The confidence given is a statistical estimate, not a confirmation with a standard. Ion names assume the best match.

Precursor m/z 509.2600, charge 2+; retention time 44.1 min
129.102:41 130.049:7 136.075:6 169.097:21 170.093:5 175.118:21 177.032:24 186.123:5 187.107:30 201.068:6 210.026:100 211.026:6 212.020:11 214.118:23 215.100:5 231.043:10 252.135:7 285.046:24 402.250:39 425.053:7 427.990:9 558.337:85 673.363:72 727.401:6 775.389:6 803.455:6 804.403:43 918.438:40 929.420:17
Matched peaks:
175.118,y1
186.123,a2
214.118,b2
402.250,y4
558.337,y6
673.363,y7
804.403,y8
918.438,y9
Best match: VNMDGVGIGR
How sure: 99%
Close rivals: none
PTMs: none | Theoretical neutral mass: 1016.5073 Da | Intensity explained: 48% | Bond coverage: 6 of 9 | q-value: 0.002

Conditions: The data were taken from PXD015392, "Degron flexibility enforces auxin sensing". Derived from Arabidopsis thaliana. The protease here was trypsin. These spectra were measured on Q Exactive Plus.